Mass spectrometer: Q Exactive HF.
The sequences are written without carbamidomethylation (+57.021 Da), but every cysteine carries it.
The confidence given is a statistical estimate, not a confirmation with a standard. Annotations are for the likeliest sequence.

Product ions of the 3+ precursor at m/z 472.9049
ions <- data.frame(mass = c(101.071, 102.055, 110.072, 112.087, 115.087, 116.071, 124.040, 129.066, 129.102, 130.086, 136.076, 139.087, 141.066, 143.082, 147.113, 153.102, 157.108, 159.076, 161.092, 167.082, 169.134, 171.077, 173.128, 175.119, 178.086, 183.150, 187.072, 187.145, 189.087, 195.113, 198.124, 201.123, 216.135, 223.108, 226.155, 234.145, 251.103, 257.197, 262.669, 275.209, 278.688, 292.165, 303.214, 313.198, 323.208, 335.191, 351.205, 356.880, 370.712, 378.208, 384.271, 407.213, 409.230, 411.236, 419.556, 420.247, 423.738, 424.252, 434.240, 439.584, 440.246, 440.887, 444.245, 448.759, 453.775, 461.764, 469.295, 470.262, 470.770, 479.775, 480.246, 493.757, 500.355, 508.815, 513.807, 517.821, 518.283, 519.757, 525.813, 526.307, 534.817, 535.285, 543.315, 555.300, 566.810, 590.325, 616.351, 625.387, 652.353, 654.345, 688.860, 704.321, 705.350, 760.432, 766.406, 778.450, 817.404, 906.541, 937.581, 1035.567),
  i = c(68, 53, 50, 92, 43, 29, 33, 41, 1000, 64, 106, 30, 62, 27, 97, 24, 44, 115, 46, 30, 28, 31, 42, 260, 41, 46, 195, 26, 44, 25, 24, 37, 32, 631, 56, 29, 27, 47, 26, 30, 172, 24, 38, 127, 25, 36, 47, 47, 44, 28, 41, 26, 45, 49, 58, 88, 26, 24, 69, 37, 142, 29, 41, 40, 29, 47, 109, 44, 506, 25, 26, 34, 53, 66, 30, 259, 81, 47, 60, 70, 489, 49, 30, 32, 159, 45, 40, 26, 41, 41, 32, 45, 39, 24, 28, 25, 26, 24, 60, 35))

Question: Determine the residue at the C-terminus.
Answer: It is arginine (R).

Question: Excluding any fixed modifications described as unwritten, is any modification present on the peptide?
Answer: Yes. Present: phosphorylation on S7.

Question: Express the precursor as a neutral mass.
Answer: 1415.693 Da, which is the difference m/z − 1.00728 multiplied by 3.

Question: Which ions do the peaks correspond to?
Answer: 223.108 a2, 470.770 y8-H3PO4++, 534.817 y9-H3PO4++, 175.119 y1, 278.688 y4++, 440.246 precursor-H3PO4+++, 313.198 y5-H3PO4++, 136.076 Y immonium, 112.087 R-NH3 immonium, 420.247 y7-H3PO4++, 351.205 a3, 519.757 y8++, 370.712 y6-H3PO4++, 157.108 y1-H2O, 444.245 internal KTVD, 616.351 y10-H3PO4++, 705.350 y5-H2O, 251.103 b2, 625.387 y5-H3PO4, 480.246 b4

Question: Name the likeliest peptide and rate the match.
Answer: SYKTVDS[+79.9663]PKRR, probability 0.99

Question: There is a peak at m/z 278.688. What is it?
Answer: The ion y4++ accounts for m/z 278.688: the last 4 residues (PKRR), charge 2+.

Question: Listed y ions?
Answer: y1, y4 and y8.

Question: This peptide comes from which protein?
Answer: Cyclin-dependent kinase 12 (CDK12, Q9NYV4), residues 209 to 219.

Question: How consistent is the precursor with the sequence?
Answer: Error in ppm: +0.5 (calculated m/z 472.9047).